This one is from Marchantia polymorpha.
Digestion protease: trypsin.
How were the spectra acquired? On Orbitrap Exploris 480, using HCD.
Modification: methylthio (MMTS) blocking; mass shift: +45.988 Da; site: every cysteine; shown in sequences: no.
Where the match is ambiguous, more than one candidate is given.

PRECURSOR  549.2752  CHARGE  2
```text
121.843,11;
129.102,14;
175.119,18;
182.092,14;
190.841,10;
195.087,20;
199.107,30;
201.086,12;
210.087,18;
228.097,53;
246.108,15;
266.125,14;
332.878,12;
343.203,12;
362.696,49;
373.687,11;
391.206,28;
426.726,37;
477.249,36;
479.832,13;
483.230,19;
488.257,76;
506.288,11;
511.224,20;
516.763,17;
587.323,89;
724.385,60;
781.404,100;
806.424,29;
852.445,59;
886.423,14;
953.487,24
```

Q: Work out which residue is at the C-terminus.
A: R (arginine).

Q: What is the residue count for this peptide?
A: The peptide is 11 residues long.

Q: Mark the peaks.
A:
175.119  y(1)
488.257  y(4)
587.323  y(5)
724.385  y(6)
362.696  y(6)(2+)
781.404  y(7)
391.206  y(7)(2+)
852.445  y(8)
426.726  y(8)(2+)
953.487  y(9)
477.249  y(9)(2+)
246.108  b(3)
511.224  b(6)
228.097  b(3)-H2O
483.230  a(6)
195.087  GH internal
266.125  AGH internal

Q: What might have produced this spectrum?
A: GSTAGHVNQAR [very high]

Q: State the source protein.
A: non-specific serine/threonine protein kinase (AXG93_2190s1300, A0A176WGF7), residues 634 to 644; the same sequence is also encoded elsewhere (other genes: 1).

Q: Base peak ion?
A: The ion observed at m/z 781.404 is y(7). It represents the last 7 residues (GHVNQAR), charge 1+.